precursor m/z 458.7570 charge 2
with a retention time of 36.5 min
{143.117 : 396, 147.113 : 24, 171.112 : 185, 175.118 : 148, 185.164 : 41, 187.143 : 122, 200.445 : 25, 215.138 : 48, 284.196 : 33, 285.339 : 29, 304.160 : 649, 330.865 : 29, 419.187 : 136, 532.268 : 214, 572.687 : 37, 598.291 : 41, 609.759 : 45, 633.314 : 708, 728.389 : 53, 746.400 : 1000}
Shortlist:
1. VAISELER	weak, 45%
2. VALSEIER	weak, 45%
Neutral mass: 915.499 Da
Peak assignments (first sequence): 175.12 y1, 304.16 y2, 633.31 y5, 746.40 y6, 171.11 b2, 284.20 b3, 728.39 y6-H2O, 143.12 a2

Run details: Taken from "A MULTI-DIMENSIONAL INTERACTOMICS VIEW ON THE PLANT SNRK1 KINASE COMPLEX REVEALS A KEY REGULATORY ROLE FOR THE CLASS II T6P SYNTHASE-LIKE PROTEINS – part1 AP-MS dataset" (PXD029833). The biological material was derived from Arabidopsis thaliana. The digesting enzyme was trypsin.